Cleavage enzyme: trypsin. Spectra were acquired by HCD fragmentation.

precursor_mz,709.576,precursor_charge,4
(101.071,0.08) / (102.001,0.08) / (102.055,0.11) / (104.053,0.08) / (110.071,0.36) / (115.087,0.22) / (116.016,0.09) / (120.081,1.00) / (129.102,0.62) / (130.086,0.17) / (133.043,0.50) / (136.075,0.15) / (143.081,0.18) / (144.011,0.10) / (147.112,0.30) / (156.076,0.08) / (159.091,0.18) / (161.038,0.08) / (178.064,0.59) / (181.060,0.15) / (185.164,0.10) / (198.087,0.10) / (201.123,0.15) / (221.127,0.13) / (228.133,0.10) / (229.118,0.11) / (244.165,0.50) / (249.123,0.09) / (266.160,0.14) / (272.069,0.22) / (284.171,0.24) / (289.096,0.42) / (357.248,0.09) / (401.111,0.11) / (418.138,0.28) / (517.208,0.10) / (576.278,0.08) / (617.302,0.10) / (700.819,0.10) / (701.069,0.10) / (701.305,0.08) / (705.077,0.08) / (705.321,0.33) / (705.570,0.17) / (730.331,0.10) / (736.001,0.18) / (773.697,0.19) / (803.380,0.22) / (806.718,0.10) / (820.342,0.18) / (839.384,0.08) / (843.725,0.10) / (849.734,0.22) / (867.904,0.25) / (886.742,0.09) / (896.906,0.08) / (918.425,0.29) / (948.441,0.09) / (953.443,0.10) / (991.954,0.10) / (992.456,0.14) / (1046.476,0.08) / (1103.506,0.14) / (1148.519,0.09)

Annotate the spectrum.
147.112 (y1 +K), 284.171 (y2 +H), 576.278 (y4 +YE), 705.321 (y5 +E), 820.342 (y6 +D), 948.441 (y7 +K), 1148.519 (y9 +AE), 839.384 (y13²⁺), 896.906 (y14²⁺ +D), 953.443 (y15²⁺ +L), 1046.476 (y16²⁺ +W), 1103.506 (y17²⁺ +N), 736.001 (y17³⁺), 773.697 (y18³⁺ +I), 806.718 (y19³⁺ +V), 849.734 (y20³⁺ +E), 289.096 (b2 +C[+57.0215]Q), 418.138 (b3 +E), 517.208 (b4 +V), 129.102 (y1-H2O), 130.086 (y1-NH3), 266.160 (y2-H2O), 272.069 (b2-NH3), 401.111 (b3-NH3), 133.043 (a1), 705.077 (precursor-H2O⁴⁺), 201.123 (int. EV-CO), 228.133 (int. IN), 229.118 (int. EV), 101.071 (imm Q), 102.055 (imm E), 104.053 (imm M), 110.071 (imm H), 136.075 (imm Y), 159.091 (imm W)

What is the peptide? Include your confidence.
  C[+57.0215]QEVINWLDRNQMAEKDEYEHK	0.99

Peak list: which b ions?
b2, b3 and b4.

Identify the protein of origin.
Heat shock-related 70 kDa protein 2 (HSPA2, P54652), residues 577 to 598.

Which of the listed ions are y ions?
y1, y2, y4, y5, y6, y7, y9, y13, y14, y15, y16, y17, y18, y19 and y20.